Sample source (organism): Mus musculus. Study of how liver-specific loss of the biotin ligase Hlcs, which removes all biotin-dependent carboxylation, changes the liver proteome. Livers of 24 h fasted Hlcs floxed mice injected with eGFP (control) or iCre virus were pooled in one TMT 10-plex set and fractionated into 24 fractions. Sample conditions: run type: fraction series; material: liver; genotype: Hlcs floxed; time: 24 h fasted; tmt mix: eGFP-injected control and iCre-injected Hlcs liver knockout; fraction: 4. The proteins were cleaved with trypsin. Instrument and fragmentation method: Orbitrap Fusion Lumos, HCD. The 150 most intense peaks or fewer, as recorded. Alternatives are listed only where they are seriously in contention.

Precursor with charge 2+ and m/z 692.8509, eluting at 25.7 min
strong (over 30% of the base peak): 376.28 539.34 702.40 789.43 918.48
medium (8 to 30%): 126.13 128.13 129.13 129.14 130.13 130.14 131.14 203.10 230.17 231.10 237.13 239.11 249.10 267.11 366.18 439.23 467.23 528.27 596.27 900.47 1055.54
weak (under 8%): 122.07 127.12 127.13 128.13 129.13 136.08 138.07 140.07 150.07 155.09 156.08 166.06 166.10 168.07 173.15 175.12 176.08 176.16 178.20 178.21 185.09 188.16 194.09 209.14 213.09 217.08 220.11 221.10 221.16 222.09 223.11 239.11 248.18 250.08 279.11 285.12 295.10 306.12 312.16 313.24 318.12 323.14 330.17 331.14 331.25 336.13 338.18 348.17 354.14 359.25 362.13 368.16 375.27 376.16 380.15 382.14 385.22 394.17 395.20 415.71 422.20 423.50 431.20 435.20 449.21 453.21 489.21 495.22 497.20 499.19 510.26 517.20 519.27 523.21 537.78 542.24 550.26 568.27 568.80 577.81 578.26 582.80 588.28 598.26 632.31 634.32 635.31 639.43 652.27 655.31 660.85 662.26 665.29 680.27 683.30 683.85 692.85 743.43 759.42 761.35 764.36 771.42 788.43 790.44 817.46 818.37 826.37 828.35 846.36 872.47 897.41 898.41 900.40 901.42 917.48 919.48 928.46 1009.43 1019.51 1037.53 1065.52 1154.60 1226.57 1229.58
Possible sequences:
- TEVHESYYK(tmt) [99%]
Calculated monoisotopic mass: 1383.6873 Da
Mass error: -0.1 ppm
Bonds covered: 7 of 8
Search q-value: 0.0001
Neutral mass: 1383.687 Da
Order not shown by the fragments: T1-E2
Ion assignments:
ion	m/z
reporter	126.13
reporter	127.12
reporter	127.13
reporter	128.13
reporter	128.13
reporter	129.13
reporter	129.13
reporter	129.14
reporter	130.13
reporter	130.14
reporter	131.14
Y immonium	136.08
a2	203.10
int(VH-CO)	209.14
b2-H2O	213.09
int(ES)	217.08
intact tag	230.17
b2	231.10
int(VH)	237.13
int(HE-CO)	239.11
int(HE-H2O)	249.10
int(HE)	267.11
b3-H2O	312.16
b3	330.17
int(HES-H2O)	336.13
int(EVH-H2O)	348.17
int(HES)	354.14
y1-NH3	359.25
int(ESY-H2O)	362.13
int(EVH)	366.18
y1	376.28
int(ESY)	380.15
a4	439.23
b4-H2O	449.21
int(VHES)	453.21
b4	467.23
int(EVHE)	495.22
int(HESY)	517.20
y6-H2O 2+	519.27
y6 2+	528.27
y2	539.34
a5	568.27
y7-H2O 2+	568.80
y7 2+	577.81
b5-H2O	578.26
b5	596.27
a6	655.31
b6-H2O	665.29
b6	683.30
p-H2O 2+	683.85
p 2+	692.85
y3	702.40
y4-H2O	771.42
y4	789.43
y4 isotope	790.44
a7	818.37
b7-H2O	828.35
b7	846.36
y5-H2O	900.47
y5	918.48
y5 isotope	919.48
b8	1009.43
y6-H2O	1037.53
y6	1055.54
y7	1154.60